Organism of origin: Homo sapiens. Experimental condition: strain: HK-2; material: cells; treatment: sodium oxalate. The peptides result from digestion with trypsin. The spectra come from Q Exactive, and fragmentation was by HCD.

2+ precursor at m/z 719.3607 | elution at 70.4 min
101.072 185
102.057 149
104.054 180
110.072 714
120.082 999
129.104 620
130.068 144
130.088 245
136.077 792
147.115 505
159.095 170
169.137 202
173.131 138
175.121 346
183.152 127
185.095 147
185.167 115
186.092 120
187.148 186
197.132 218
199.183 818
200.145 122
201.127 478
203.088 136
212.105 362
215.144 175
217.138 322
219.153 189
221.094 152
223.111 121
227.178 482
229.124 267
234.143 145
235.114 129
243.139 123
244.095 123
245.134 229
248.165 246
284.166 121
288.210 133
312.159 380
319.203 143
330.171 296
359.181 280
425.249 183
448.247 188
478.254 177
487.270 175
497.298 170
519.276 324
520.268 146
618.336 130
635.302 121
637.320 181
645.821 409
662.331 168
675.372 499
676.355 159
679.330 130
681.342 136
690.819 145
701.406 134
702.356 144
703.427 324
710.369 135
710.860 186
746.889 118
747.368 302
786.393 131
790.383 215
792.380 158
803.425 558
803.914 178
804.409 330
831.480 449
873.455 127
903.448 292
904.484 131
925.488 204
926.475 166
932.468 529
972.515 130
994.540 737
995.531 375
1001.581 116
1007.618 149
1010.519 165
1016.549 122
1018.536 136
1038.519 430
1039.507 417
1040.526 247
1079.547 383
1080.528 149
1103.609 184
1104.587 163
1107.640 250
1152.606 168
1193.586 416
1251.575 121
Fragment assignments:
imm(Q) 101.072
imm(E) 102.057
imm(F) 120.082
y1 175.121
a2 217.138
b2 245.134
y2 288.210
b3 359.181
y4 519.276
y5 618.336
y11-NH3++ 637.320
y11++ 645.821
y6 675.372
y7-NH3 786.393
y7 803.425
y8 932.468
y9 1079.547
y10 1193.586
Peptide candidates: {"FPNFEQGVAC(cam)LR": "99%"}
Mods: carbamidomethylation on C10; Explained intensity: 24%; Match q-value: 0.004; Protein: Alkyldihydroxyacetonephosphate synthase, peroxisomal (AGPS, O00116); Location: 395-406; Protein's organism: Homo sapiens; Observed mass: 1436.707 Da; Peptide ends: one end was not made by the enzyme; Stretches of unproven order: A9-C10